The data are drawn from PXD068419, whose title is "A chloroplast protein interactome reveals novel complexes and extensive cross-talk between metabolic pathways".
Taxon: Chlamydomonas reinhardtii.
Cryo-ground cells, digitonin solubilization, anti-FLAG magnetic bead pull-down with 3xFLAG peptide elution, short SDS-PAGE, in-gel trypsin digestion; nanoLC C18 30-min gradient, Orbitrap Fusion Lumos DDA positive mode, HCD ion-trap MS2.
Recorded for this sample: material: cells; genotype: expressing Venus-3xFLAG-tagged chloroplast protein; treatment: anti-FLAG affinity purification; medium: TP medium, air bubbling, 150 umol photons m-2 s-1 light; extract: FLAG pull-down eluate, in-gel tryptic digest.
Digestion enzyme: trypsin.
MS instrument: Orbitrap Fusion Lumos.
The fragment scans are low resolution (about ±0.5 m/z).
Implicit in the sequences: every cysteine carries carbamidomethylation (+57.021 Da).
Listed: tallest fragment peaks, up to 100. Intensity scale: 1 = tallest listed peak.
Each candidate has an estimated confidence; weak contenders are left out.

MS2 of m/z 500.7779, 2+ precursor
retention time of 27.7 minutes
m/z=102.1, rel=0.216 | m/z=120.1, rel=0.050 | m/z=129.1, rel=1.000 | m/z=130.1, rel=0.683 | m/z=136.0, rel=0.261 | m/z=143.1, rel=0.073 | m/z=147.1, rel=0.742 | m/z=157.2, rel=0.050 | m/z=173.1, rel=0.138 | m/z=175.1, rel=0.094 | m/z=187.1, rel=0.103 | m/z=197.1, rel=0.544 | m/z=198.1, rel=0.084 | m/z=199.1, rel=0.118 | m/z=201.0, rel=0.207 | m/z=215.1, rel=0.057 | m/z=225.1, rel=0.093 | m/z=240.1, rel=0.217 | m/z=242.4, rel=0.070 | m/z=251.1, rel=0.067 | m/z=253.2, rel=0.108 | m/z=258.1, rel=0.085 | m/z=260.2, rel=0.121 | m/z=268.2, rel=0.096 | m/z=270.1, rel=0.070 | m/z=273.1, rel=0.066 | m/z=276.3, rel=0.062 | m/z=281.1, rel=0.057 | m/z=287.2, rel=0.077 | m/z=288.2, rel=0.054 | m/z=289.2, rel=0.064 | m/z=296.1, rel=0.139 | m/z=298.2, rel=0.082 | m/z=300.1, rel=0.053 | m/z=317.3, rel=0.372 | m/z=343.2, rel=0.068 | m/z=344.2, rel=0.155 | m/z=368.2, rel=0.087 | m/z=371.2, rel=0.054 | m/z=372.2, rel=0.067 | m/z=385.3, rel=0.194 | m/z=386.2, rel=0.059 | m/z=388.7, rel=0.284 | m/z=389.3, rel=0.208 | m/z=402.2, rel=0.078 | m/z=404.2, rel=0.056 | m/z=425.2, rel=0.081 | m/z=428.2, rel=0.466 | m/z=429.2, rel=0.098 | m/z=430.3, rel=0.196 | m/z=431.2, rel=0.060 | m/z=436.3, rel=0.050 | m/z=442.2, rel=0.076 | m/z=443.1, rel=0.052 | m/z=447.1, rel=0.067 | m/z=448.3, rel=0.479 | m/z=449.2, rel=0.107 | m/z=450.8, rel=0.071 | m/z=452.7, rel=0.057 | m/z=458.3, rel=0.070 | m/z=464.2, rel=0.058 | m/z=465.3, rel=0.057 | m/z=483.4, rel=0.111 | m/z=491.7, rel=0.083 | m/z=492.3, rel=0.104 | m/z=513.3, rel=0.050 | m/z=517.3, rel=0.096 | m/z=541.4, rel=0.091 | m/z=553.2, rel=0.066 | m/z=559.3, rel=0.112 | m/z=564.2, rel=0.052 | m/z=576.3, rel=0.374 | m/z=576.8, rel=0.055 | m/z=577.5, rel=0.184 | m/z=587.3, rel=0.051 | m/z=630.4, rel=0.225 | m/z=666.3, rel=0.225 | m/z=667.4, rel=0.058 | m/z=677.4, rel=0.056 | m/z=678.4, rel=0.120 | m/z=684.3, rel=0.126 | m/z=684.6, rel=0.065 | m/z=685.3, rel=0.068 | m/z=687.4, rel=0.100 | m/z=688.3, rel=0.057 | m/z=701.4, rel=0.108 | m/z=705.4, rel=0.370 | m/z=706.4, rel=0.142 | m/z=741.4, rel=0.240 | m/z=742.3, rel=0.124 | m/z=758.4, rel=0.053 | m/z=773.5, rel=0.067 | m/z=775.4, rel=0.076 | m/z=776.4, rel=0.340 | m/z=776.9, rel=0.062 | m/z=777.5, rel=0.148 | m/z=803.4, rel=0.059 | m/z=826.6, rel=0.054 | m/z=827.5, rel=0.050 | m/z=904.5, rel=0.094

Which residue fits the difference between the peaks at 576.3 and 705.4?
The interval measures 129.1 and matches glutamate (E), residue mass 129.0.

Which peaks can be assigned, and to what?
147.1 (y1 +K); 260.2 (y2 +I); 317.3 (y3 +G); 448.3 (y4 +M); 576.3 (y5 +K); 705.4 (y6 +E); 776.4 (y7 +A); 388.7 (y7^2+); 225.1 (b2 +(-17.03)-QL); 296.1 (b3 +A); 425.2 (b4 +E); 553.2 (b5 +K); 684.3 (b6 +M); 741.4 (b7 +G); 428.2 (b8^2+ +I); 129.1 (y1-H2O); 559.3 (y5-NH3); 687.4 (y6-H2O); 758.4 (y7-H2O); 666.3 (b6-H2O); 197.1 (a2); 268.2 (a3); 491.7 (p-H2O^2+); 449.2 (y4 13C); 706.4 (y6 13C); 742.3 (b7 13C)

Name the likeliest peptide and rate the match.
1) (-17.03)-QLAEKMGIK 0.99

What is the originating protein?
Ocp3 (OCP3, B0F9V8), residues 421 to 429.

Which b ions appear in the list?
b2, b3, b4, b5, b6, b7 and b8.